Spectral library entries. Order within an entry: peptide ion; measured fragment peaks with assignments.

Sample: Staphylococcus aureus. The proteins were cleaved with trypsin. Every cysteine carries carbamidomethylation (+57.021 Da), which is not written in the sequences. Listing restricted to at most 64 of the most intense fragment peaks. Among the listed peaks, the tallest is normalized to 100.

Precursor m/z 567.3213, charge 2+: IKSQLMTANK
[84.081,13%] (imm(K-NH3))
[86.097,12%] (imm(L/I))
[87.056,3%] (imm(N))
[104.053,1%] (imm(M))
[129.103,100%] (y1-H2O)
[130.087,3%] (y1-NH3)
[147.113,8%] (y1)
[184.072,2%]
[187.144,7%]
[197.165,2%]
[212.068,2%]
[215.139,3%]
[216.099,3%] (internal SQ)
[216.136,1%] (internal KS)
[225.160,1%] (b2-NH3)
[226.119,4%]
[229.093,1%]
[242.187,11%] (b2)
[244.129,5%] (y2-NH3)
[261.157,7%] (y2)
[278.152,1%]
[311.208,1%] (b3-H2O)
[329.182,5%] (internal SQL)
[329.219,2%] (b3)
[332.194,3%] (y3)
[372.187,2%]
[433.240,8%] (y4)
[452.748,1%]
[457.277,2%] (b4)
[459.755,1%]
[460.222,1%] (internal SQLM)
[501.772,2%] (y9-H2O 2+)
[502.268,2%] (y9-NH3 2+)
[510.780,19%] (y9 2+)
[514.218,1%]
[523.223,3%]
[536.726,1%]
[545.236,2%]
[558.323,3%]
[558.814,2%] (parent-NH3 2+)
[561.273,1%]
[564.283,7%] (y5)
[588.322,1%]
[614.298,2%]
[632.305,1%]
[677.367,6%] (y6)
[760.405,1%]
[775.407,1%]
[788.396,2%] (y7-NH3)
[805.422,4%] (y7)
[873.486,1%] (b8)
[874.445,4%] (y8-H2O)
[875.434,3%] (y8-NH3)
[892.457,39%] (y8)
[903.460,1%]
[904.482,4%]
[918.495,3%]
[1020.548,3%] (y9)
[1021.565,1%]
Confidence: firm